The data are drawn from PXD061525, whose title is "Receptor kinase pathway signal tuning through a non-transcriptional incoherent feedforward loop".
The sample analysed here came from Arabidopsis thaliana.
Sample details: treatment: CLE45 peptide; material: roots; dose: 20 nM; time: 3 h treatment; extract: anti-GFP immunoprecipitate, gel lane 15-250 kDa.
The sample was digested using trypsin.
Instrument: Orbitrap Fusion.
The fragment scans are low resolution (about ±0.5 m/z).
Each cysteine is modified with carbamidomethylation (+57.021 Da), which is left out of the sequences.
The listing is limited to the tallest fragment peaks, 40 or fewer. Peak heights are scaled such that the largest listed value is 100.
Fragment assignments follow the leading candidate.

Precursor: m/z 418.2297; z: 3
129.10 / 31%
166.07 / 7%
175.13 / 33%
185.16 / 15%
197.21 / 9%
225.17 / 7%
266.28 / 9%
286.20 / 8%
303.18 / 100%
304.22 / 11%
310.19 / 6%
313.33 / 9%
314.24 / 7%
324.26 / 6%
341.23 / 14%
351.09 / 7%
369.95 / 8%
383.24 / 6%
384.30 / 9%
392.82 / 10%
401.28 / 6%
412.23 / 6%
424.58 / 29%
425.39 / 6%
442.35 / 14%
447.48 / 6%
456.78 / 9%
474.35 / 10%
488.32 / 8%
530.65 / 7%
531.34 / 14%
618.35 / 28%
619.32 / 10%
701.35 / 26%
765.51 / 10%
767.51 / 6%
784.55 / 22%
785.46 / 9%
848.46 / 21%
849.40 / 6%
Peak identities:
175.13: y1 +R
303.18: y2 +K
531.34: y4 +ID
266.28: y4^2
618.35: y5 +S
765.51: y6 +M(ox)
383.24: y6^2
456.78: y7^2 +M(ox)
341.23: b3 +KLV
488.32: b4 +M(ox)
286.20: y2-NH3
401.28: y3-NH3
225.17: b2-NH3
324.26: b3-NH3
313.33: a3
412.23: precursor-H2O^3
619.32: y5+i
Matches:
* KLVM(ox)M(ox)SIDKR: 99%
Modifications: oxidation on M4 and oxidation on M5
Formula: C52H97N15O16S2
Matched intensity: 50%
Cleavages seen: 6 of 9
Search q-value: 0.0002
Observed mass: 1251.667 Da